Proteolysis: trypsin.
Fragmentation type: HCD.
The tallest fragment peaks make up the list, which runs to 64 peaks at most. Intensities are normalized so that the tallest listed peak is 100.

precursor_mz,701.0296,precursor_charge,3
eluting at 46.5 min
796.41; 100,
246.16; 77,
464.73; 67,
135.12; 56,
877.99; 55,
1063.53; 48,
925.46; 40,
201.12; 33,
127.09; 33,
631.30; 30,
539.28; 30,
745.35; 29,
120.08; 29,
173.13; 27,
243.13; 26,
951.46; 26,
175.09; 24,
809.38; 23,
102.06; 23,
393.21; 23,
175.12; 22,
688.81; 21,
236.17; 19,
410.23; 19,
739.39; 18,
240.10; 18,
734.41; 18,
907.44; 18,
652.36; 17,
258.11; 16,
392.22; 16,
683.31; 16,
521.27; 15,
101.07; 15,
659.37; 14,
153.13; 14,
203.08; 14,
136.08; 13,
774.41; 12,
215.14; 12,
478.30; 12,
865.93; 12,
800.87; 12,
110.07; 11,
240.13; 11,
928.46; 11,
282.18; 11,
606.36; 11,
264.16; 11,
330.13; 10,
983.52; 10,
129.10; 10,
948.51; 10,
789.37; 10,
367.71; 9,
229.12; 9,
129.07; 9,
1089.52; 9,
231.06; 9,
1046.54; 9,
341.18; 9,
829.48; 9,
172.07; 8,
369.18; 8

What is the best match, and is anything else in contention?
TK(+6)LEQQVDDLEGSLEQEK(+6)
Match probability: 0.99

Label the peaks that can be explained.
y1 153.13, y2 282.18, y3 410.23, y4 539.28, y5 652.36, y6 739.39, y7 796.41, y8 925.46, b2 236.17, b4 478.30, b5 606.36, b6 734.41, b6++ 367.71, b8 948.51, b9 1063.53, y1-H2O 135.12, y2-H2O 264.16, y3-H2O 392.22, y3-NH3 393.21, y4-H2O 521.27, y8-H2O 907.44, internal VDD 330.13, imm(Q) 101.07, imm(E) 102.06

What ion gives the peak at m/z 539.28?
For m/z 539.28, the assignment is y4: the last 4 residues (EQEK), charge 1+.

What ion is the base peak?
m/z 796.41 is y7: the last 7 residues (GSLEQEK), charge 1+.

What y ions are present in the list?
y1, y2, y3, y4, y5, y6, y7 and y8.

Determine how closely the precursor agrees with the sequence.
The calculated m/z is 701.0281, so the error is +2.1 ppm.